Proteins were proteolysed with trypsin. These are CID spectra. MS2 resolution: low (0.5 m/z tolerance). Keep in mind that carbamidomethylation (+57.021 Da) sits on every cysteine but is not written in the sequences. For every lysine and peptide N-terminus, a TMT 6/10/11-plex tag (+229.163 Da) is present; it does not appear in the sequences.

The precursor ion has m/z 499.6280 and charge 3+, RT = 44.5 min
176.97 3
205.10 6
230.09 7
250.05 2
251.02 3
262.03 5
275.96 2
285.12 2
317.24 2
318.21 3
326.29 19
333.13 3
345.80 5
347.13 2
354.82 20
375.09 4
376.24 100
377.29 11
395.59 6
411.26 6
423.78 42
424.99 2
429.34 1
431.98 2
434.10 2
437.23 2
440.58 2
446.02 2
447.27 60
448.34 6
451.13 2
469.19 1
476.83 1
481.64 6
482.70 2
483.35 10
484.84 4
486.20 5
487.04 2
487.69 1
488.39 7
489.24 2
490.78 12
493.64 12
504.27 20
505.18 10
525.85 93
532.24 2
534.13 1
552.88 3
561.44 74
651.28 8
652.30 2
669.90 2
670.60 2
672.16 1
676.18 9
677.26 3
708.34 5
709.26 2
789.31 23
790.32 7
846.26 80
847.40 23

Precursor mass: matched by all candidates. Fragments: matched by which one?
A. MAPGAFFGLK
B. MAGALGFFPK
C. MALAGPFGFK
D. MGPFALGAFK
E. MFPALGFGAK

Chosen: E (MFPALGFGAK). b and y ions matched in the spectrum: 5 for A, 5 for B, 4 for C, 5 for D and 11 for E.

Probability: 99%
Assignments:
376.24: y1
447.27: y2
504.27: y3
651.28: y4
326.29: y4^2
708.34: y5
354.82: y5^2
411.26: y6^2
676.18: b4
789.31: b5
846.26: b6
423.78: b6^2
525.85: b8^2
561.44: b9^2
333.13: a1
493.64: prec-H2O^3
377.29: y1 M+1
448.34: y2 M+1
652.30: y4 M+1
677.26: b4 M+1
709.26: y5 M+1
790.32: b5 M+1
847.40: b6 M+1